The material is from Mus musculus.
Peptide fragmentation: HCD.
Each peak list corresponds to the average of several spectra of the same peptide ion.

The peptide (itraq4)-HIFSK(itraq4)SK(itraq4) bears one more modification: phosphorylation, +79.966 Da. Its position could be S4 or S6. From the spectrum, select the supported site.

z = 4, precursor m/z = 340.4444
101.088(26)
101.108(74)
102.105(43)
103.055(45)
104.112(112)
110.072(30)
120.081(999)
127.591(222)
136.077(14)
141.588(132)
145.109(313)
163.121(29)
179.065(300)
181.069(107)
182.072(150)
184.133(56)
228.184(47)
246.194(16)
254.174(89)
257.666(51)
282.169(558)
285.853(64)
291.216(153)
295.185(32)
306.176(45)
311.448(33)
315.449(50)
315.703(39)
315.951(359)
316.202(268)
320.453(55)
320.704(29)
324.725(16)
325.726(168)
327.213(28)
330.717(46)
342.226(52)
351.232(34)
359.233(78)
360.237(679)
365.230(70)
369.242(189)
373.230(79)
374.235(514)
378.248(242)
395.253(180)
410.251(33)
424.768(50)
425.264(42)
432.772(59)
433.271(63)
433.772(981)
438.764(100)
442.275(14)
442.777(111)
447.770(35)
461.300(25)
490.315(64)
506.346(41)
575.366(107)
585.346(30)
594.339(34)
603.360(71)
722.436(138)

The peptide is (itraq4)-HIFS(ph)K(itraq4)SK(itraq4), with the modification on S4. It is S4, and not S6, that fits y(3)^2+ at 325.726 and y(2) at 378.248.

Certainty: near certain
Interpreted peaks:
* 291.216 = y(1)
* 378.248 = y(2)
* 325.726 = y(3)^2+
* 282.169 = b(1)
* 141.588 = b(1)^2+
* 395.253 = b(2)
* 360.237 = y(2)-H2O
* 433.772 = y(5)-H3PO4^2+
* 490.315 = y(6)-H3PO4^2+
* 306.176 = b(4)-H3PO4^2+
* 442.275 = b(5)-H3PO4^2+
* 254.174 = a(1)
* 315.951 = prec-H3PO4^4+
* 110.072 = Imm-H
* 120.081 = Imm-F
* 145.109 = whole tag
* 316.202 = prec-H3PO4^4+ isotope